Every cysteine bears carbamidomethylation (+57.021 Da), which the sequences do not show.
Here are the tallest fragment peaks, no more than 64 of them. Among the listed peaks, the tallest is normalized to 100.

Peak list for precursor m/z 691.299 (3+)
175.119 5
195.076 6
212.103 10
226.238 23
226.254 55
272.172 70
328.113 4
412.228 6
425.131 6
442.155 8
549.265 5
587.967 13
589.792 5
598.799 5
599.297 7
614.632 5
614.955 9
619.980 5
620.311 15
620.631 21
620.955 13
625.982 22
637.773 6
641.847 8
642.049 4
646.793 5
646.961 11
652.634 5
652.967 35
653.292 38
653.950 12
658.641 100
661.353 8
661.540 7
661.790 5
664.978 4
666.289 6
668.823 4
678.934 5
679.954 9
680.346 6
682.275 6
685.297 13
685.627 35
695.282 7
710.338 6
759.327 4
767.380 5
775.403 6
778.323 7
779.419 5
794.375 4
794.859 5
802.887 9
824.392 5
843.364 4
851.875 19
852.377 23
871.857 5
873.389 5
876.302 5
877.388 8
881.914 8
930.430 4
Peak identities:
175.119: y1+
272.172: y2+
876.302: y7+
637.773: y11++
695.282: y12++
759.327: y13++
873.389: y15++
212.103: b2+
442.155: b4+
549.265: b10++
598.799: b11++
412.228: y4-H3PO4+
778.323: y7-H3PO4+
877.388: y8-H3PO4+
710.338: y13-H3PO4++
824.392: y15-H3PO4++
881.914: y16-H3PO4++
930.430: y17-H3PO4++
195.076: b2-NH3+
425.131: b4-NH3+
589.792: b11-H2O++
668.823: b13-H3PO4++
851.875: b16-H3PO4++
658.641: precursor-H3PO4+++
685.297: precursor-H2O+++
685.627: precursor-NH3+++
328.113: int. PDD
599.297: b11++ M+1
852.377: b16-H3PO4++ M+1
Match: NPDDIKDNGKVS(ph)AQAS(ph)PR, high
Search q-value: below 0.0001; Observed mass: 2070.875 Da; Residues whose order the peaks leave open: N1-P2, N8-K10, S12-S16

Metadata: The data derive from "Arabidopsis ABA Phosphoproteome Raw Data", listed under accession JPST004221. organism=Arabidopsis thaliana. Recorded for this sample: strain: Col-0; genotype: wild type; material: root; treatment: abscisic acid (ABA); dose: 50 µM; time: 0 min; extract: phosphopeptide enrichment (HAMMOC). The peptides result from digestion with trypsin. Instrument and fragmentation method: Q Exactive, HCD.